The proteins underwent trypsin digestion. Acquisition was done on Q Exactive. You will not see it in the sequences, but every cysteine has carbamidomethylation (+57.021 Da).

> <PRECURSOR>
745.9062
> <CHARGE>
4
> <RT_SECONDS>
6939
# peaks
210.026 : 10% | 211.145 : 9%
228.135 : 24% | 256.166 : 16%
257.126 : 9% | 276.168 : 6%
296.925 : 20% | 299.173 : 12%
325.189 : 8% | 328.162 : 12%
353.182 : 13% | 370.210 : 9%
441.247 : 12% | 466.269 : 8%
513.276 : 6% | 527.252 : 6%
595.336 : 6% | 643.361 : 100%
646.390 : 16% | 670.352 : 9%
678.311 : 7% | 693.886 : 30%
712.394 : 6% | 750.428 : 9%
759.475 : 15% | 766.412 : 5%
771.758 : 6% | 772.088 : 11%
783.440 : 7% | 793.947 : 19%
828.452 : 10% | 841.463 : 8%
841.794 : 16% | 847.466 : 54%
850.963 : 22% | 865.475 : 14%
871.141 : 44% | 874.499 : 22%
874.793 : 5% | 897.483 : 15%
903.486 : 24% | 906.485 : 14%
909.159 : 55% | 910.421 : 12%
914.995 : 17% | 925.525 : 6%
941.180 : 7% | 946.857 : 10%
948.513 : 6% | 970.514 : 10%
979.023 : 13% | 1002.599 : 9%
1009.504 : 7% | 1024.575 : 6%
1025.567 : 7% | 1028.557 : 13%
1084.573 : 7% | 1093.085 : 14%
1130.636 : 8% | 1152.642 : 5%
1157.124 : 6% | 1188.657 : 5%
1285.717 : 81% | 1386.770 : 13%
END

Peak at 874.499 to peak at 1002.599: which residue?
The gap is 128.100, which matches lysine (K), residue mass 128.095.

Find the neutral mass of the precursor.
M = (m/z − 1.00728) × 4 = 2979.596 Da.

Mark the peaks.
  276.168 y2 +TR
  646.390 y6
  759.475 y7 +L
  874.499 y8 +D
  1002.599 y9 +K
  1188.657 y11 +GE
  1285.717 y12 +P
  643.361 y12++
  1386.770 y13 +T
  693.886 y13++
  750.428 y14++ +L
  793.947 y15++ +S
  850.963 y16++ +N
  914.995 y17++ +Q
  979.023 y18++ +Q
  1028.557 y19++ +V
  1093.085 y20++ +E
  1157.124 y21++ +K
  771.758 y21+++
  828.452 y23+++ +GL
  847.466 y24+++ +G
  871.141 y25+++ +A
  909.159 y26+++ +N
  946.857 y27+++ +I
  256.166 b3 +AAI
  370.210 b4 +N
  441.247 b5 +A
  925.525 b10
  1024.575 b11 +V
  1152.642 b12 +Q
  906.485 y17-NH3++
  1084.573 y20-NH3++
  353.182 b4-NH3
  228.135 internal IN
  257.126 internal QQ
  299.173 internal AIN
  527.252 internal PGEKD
  772.088 y21+++ iso1

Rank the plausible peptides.
1. AAINAGGLKEVQQNSLTPGEKDLSALVTR | 99%

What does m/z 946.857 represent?
m/z 946.857: y27+++, the last 27 residues (INAGGLKEVQQNSLTPGEKDLSALVTR), charge 3+.